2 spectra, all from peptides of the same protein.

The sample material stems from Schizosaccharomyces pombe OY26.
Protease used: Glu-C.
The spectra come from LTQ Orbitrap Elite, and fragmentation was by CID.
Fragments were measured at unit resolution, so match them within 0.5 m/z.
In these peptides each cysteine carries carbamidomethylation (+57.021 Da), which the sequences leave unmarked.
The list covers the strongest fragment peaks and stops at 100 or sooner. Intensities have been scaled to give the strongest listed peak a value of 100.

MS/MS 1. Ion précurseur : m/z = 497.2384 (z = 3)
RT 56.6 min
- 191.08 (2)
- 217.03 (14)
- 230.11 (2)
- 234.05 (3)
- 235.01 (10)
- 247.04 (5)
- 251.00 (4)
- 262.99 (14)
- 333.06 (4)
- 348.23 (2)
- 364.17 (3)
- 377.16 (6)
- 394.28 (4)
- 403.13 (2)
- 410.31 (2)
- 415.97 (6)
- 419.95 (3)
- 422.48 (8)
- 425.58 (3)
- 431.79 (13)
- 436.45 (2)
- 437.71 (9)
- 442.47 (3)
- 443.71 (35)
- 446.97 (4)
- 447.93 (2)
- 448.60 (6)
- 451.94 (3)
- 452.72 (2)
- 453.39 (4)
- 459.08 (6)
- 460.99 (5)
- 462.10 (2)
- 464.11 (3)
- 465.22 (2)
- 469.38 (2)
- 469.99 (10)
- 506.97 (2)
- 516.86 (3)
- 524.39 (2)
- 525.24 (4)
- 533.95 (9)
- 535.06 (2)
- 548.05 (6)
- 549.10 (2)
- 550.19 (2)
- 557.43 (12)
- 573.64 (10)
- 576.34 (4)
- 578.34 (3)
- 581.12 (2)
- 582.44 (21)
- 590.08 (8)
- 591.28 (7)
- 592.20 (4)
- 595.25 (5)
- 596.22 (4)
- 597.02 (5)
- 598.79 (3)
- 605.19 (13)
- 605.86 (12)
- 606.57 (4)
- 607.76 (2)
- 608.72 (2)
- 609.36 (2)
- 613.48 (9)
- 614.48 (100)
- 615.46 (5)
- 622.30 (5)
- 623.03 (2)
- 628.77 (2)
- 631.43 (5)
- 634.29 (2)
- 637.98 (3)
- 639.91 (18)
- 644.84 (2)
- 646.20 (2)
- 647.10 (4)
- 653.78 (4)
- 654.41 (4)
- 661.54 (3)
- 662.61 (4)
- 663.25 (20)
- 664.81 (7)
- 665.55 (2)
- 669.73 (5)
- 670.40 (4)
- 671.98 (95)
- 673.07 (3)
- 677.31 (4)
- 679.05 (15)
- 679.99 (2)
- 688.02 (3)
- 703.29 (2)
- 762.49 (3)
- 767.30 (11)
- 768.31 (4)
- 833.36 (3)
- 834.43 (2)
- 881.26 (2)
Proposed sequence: FDNFAKGTKSM(+15.99)LD, 0.99
Peak annotations: y(2) 247.04; y(3) 394.28; y(5) 609.36; y(7) 767.30; y(10) 2+ 557.43; y(11) 2+ 614.48; y(12) 2+ 671.98; b(2) 262.99; b(3) 377.16; b(5) 595.25; b(12) 2+ 679.05; b(11)-H2O 2+ 613.48; a(2) 235.01; y(7) isotope 768.31

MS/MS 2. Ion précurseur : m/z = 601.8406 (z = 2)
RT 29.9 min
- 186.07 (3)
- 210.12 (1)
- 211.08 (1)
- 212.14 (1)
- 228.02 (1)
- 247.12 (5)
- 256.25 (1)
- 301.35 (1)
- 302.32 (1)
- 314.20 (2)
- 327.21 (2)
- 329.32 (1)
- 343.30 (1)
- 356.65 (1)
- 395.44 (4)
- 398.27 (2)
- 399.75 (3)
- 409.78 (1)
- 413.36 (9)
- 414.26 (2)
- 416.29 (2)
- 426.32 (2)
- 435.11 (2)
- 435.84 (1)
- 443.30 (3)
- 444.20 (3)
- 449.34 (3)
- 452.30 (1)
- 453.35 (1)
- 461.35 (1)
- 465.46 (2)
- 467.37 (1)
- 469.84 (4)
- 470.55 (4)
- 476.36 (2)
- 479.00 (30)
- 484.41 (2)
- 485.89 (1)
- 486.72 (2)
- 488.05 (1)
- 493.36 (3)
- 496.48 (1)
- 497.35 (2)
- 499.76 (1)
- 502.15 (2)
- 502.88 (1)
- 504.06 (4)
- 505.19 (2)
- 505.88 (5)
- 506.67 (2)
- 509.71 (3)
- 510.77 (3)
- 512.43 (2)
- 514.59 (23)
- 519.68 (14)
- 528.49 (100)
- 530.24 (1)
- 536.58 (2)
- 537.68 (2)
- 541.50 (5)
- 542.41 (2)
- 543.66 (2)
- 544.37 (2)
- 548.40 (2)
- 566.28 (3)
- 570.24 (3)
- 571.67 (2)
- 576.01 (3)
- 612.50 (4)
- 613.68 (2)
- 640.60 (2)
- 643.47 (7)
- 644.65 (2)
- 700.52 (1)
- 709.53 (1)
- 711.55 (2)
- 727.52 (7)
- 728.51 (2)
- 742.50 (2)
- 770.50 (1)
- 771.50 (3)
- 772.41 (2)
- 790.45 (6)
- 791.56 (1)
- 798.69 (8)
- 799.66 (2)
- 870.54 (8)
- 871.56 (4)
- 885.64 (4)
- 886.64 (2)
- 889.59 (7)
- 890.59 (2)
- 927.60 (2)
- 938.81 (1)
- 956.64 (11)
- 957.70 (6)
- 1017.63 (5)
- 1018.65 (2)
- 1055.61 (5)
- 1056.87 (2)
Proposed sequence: GKKVKADASAVE, 0.99
Peak annotations: y(2) 247.12; y(5) 476.36; y(8) 790.45; y(9) 889.59; y(10) 1017.63; b(2) 186.07; b(3) 314.20; b(4) 413.36; b(5) 541.50; b(6) 612.50; b(7) 727.52; b(8) 798.69; b(9) 885.64; b(10) 956.64; b(10) 2+ 479.00; b(11) 1055.61; b(11) 2+ 528.49; b(4)-H2O 395.44; b(4) isotope 414.26; b(5) isotope 542.41; b(6) isotope 613.68; b(7) isotope 728.51; y(8) isotope 791.56; b(8) isotope 799.66; b(9) isotope 886.64; y(9) isotope 890.59; b(10) isotope 957.70; y(10) isotope 1018.65

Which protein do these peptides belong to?
Phosphoglycerate kinase (pgk1, O60101).

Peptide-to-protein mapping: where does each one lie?
GKKVKADASAVE (135-146), FDNFAKGTKSMLD (342-354).

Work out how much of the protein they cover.
Residues covered: 25; residues in the protein: 414; coverage: 6%.